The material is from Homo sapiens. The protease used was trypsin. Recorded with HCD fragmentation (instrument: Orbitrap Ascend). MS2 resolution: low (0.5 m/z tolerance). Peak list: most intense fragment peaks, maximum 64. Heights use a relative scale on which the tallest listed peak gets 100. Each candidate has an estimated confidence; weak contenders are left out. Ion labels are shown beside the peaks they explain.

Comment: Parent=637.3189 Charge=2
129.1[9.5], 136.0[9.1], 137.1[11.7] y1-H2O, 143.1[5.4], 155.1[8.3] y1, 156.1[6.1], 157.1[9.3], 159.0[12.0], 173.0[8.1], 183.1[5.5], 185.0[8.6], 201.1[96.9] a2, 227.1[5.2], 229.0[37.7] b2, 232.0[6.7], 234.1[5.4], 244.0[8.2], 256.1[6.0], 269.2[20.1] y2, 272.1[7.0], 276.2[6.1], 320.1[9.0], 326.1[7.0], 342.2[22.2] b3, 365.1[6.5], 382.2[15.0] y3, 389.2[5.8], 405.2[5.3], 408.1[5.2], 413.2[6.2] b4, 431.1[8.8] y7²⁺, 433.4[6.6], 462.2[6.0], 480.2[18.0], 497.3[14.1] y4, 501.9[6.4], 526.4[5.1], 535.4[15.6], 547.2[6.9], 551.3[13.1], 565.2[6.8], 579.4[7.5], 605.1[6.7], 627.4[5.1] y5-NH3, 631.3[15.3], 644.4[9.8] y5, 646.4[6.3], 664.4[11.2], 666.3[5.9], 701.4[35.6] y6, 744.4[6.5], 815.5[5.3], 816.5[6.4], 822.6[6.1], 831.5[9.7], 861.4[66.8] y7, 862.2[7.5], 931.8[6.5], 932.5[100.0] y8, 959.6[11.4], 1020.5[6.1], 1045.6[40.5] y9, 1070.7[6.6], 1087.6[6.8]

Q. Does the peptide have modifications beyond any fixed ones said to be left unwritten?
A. Modified: yes (carbamidomethylation on C5 and a heavy SILAC label on K11).

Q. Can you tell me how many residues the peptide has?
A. Residue count: 11.

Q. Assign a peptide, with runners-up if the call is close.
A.
1) DIIAC(cam)GFDINK(+8) (prob. 99%)